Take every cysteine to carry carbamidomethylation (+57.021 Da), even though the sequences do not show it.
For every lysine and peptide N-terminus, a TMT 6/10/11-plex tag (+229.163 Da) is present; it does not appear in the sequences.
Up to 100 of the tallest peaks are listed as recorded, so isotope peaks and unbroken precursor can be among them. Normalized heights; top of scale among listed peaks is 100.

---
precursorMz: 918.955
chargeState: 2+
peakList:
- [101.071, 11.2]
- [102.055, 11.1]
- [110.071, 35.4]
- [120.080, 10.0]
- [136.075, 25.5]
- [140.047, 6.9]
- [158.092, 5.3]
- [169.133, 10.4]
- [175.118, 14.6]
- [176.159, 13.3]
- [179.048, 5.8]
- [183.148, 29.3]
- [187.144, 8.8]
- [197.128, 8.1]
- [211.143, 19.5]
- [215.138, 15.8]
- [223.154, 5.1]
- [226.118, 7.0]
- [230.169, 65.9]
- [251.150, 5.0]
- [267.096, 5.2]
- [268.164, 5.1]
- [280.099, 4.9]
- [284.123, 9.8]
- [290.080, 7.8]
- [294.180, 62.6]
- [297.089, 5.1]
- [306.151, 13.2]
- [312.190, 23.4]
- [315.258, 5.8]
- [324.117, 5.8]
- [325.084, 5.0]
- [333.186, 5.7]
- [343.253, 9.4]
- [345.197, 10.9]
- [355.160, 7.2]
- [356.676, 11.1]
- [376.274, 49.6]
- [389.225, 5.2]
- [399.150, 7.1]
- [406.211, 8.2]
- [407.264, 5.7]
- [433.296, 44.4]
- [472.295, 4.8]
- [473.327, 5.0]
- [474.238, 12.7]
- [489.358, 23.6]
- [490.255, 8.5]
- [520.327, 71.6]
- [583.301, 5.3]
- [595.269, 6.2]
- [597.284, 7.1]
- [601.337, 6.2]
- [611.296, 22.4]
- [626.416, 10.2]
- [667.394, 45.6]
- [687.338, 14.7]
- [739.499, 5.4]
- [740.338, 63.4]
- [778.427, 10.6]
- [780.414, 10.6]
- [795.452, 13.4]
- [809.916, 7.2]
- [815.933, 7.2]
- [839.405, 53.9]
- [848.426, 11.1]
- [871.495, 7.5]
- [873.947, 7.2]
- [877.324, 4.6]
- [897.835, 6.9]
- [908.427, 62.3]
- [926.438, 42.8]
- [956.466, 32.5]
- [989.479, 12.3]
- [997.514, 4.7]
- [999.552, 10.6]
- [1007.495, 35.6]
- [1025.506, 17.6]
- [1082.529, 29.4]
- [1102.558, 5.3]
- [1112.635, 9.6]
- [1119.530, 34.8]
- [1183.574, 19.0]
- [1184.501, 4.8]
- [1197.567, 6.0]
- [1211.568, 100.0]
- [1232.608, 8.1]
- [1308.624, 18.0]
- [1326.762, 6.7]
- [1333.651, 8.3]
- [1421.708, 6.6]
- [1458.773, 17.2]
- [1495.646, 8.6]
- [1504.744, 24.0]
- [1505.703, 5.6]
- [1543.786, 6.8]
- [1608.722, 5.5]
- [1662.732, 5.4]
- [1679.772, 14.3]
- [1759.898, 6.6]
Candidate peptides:
1. LEECLDLLCETGR	90%
PTMs: only the fixed ones
Theoretical neutral mass: 1835.8960 Da
Matched intensity: 10%
Bonds covered: 7 of 12
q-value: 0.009
Protein: Coatomer subunit beta' (NEMVEDRAFT_v1g239070, A7RL77)
Protein positions: 737-749
Species: Nematostella vectensis
Order not shown by the fragments: C4-D6, L8-E10, T11-G12
Interpreted peaks: 175.118 = y1 +R, 333.186 = y3 +TG, 848.426 = y7, 343.253 = b1 +L, 472.295 = b2 +E, 601.337 = b3 +E, 989.479 = b6 +CLD, 1102.558 = b7 +L, 158.092 = y1-NH3, 315.258 = a1, 102.055 = immonium E, 230.169 = whole tag

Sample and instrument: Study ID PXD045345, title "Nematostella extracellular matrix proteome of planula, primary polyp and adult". The analysed material came from Nematostella vectensis. Experimental condition: material: decellularized mesoglea (extracellular matrix). Proteins were cut into peptides with trypsin. The mass spectrometer was Q Exactive.